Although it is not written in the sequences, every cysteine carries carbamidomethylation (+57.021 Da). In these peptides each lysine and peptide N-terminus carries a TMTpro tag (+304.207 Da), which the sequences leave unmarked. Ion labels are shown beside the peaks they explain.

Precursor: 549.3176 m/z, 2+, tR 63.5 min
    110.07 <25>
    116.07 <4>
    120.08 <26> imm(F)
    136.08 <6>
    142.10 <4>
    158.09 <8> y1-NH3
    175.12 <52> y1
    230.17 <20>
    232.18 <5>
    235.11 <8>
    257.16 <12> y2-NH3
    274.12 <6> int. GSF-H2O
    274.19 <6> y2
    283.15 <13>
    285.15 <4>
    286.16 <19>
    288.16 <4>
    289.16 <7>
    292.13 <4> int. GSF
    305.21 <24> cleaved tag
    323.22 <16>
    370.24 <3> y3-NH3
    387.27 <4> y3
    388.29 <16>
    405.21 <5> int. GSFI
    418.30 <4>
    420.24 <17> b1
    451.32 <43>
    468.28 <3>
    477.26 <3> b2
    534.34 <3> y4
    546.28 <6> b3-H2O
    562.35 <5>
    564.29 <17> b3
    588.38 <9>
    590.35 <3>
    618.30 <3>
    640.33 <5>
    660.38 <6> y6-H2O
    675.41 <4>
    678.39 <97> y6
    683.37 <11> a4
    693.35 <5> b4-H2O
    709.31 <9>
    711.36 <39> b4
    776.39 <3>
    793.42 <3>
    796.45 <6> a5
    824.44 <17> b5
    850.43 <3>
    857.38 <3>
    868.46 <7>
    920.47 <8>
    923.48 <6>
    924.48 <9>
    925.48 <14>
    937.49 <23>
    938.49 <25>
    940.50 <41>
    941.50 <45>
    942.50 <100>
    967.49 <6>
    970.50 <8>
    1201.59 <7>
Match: DGSFIVR (0.60) / DGSFLVR (0.40)

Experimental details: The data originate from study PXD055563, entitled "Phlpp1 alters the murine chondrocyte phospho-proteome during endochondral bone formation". The biological material was derived from Mus musculus. The sample: material: chondrocytes; extract: total protein (unenriched); fraction: 02. Digestion was done with trypsin. Data acquired on Orbitrap Fusion Lumos.